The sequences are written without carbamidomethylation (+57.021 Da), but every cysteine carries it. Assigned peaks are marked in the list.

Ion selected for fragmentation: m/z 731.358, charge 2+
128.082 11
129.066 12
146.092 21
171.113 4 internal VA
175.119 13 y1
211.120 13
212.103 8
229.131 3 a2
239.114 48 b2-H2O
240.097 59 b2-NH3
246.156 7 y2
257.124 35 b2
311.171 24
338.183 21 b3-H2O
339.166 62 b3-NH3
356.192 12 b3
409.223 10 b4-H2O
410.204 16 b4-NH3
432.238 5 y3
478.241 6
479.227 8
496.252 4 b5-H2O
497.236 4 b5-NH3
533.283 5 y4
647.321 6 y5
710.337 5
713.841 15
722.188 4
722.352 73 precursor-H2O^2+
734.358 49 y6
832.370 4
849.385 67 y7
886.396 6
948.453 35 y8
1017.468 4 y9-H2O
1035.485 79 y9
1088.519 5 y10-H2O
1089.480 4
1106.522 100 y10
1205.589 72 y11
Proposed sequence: QQVASVDSNTWAR [99%]
Modifications: none
Theoretical neutral mass: 1460.7008 Da
Share of listed intensity explained: 85%
Protein match: Fe(3+) dicitrate-binding periplasmic protein FecB (fecB, P15028)
Protein positions: 261-273
Precursor neutral mass: 1460.701 Da

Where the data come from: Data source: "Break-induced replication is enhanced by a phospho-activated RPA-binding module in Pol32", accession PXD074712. The study's record names Escherichia coli and Saccharomyces cerevisiae. The study asks whether the Pol32 subunit of DNA polymerase delta contains a phosphorylation-regulated RPA-binding module that promotes break-induced replication. Recombinant Trx-Pol32 RBM fusion protein, expressed in E. coli, was phosphorylated in vitro by different TAP-tagged yeast kinases. Phosphorylation sites were then mapped by mass spectrometry. The protease used was trypsin. MS2 spectra: HCD, acquired on Orbitrap Exploris 480.